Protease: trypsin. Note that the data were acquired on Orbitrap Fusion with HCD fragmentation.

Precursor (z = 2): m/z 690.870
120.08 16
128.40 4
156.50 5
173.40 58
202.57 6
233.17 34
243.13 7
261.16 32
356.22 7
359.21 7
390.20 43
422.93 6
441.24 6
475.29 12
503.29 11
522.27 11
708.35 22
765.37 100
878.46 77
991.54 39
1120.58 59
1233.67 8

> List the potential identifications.
FLEIIGWYSPR, 99%

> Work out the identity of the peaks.
y6 765.37
y7 878.46
y9 1120.58
b3 390.20
y8 991.54
a2 233.17
b2 261.16
y5 708.35
immonium F 120.08
a4 475.29
b4 503.29
y4 522.27
y10 1233.67
y3 359.21
internal LE 243.13
internal LEI 356.22

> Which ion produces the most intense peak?
m/z 765.37, ion y6, the last 6 residues (GWYSPR), charge 1+.

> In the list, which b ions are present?
b2, b3 and b4.

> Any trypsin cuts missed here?
No site was missed.

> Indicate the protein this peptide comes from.
Small ribosomal subunit protein bS16 (rpsP, A0A0D8FWM9), residues 33 to 43.